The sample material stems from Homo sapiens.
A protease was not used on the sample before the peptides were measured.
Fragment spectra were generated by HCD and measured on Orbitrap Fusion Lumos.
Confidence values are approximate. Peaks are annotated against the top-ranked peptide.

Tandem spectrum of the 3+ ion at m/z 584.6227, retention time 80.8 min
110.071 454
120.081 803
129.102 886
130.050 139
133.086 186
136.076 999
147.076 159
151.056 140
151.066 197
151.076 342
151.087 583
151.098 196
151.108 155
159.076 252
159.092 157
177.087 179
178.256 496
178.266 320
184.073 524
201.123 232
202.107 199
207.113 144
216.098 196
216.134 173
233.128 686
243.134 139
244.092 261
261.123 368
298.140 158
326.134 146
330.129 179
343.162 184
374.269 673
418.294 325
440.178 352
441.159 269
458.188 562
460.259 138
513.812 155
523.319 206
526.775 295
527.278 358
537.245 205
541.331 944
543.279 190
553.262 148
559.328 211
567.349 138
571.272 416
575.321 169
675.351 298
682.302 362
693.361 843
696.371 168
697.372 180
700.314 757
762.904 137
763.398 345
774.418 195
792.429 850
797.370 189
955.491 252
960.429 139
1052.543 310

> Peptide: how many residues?
Peptide length = 16 residues.

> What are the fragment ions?
177.087 (y2) | 693.361 (y7) | 792.429 (y8) | 955.491 (y9) | 1052.543 (y10) | 526.775 (y10 2+) | 244.092 (b2) | 343.162 (b3) | 458.188 (b4) | 571.272 (b5) | 700.314 (b6) | 797.370 (b7) | 960.429 (b8) | 159.076 (y2-H2O) | 675.351 (y7-H2O) | 774.418 (y8-H2O) | 326.134 (b3-NH3) | 440.178 (b4-H2O) | 441.159 (b4-NH3) | 553.262 (b5-H2O) | 682.302 (b6-H2O) | 216.098 (a2) | 543.279 (a5) | 216.134 (internal SK) | 233.128 (internal PY-CO) | 243.134 (internal IE) | 261.123 (internal PY) | 330.129 (internal DVD) | 460.259 (internal SKML) | 575.321 (internal PYVSK) | 136.076 (Imm-Y) | 527.278 (y10 2+ iso1)

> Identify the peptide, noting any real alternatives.
QDVDIEPYVSKMLGTG (confidence 99%)